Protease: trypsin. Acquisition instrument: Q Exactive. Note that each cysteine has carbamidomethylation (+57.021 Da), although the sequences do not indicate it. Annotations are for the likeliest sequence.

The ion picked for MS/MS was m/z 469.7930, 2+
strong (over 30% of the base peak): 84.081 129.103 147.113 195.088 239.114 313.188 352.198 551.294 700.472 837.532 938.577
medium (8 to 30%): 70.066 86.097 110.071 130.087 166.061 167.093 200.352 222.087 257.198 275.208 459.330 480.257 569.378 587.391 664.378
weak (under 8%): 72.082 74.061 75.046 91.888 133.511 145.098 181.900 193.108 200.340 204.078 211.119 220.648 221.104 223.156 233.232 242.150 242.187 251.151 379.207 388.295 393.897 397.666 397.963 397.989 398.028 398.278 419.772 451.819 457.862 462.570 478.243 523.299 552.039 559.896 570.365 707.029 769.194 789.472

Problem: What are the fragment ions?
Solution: y1 = 147.113, y2 = 275.208, y3 = 388.295, y4 = 459.330, y5 = 587.391, y6 = 700.472, y7 = 837.532, b2 = 239.114, b3 = 352.198, b4 = 480.257, b5 = 551.294, b6 = 664.378, y1-H2O = 129.103, y1-NH3 = 130.087, y2-H2O = 257.198, y5-NH3 = 570.365, b2-H2O = 221.104, a1 = 74.061, a2 = 211.119, a5 = 523.299, parent = 938.577, int. HI-CO = 223.156, int. IQ = 242.150, int. LK = 242.187, int. HI = 251.151, int. IQA = 313.188, int. HIQ = 379.207, immonium K-NH3 = 84.081, immonium L/I = 86.097, immonium H = 110.071

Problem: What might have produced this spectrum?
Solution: THIQALKK, very strong, 99%

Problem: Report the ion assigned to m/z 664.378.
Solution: The signal at m/z 664.378 is annotated b6: the first 6 residues (THIQAL), charge 1+.